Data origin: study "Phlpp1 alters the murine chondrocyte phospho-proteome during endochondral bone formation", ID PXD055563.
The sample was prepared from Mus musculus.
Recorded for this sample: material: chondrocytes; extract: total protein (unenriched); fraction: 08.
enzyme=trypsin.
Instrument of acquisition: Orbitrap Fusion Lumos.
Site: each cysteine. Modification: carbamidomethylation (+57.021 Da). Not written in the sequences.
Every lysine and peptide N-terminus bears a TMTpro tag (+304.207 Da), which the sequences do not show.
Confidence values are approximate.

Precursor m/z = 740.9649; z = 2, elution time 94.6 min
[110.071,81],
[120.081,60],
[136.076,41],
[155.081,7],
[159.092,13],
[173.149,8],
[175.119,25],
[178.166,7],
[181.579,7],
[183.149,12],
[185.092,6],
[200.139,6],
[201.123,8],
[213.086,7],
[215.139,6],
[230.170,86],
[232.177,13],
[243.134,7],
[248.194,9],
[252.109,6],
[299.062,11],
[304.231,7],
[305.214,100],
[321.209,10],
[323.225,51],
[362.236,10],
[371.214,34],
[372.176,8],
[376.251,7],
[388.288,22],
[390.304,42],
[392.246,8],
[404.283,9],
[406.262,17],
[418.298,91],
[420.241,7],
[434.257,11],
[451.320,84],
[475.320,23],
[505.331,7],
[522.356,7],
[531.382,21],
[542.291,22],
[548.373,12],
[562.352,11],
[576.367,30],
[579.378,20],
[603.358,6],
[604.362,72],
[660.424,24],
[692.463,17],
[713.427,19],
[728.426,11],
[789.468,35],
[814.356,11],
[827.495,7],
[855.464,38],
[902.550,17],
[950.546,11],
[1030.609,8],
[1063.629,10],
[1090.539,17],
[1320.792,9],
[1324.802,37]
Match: ILEELQK 0.80; IIEEIQK 0.05; LLEELQK 0.05; LIEEIQK 0.05
Mass alone cannot separate the I and L versions.
Fragment ions (top candidate): 451.320 = y1 | 579.378 = y2 | 692.463 = y3 | 950.546 = y5 | 1063.629 = y6 | 418.298 = b1 | 531.382 = b2 | 660.424 = b3 | 789.468 = b4 | 902.550 = b5 | 1030.609 = b6 | 562.352 = y2-NH3 | 390.304 = a1 | 372.176 = int(LEE) | 305.214 = tag ion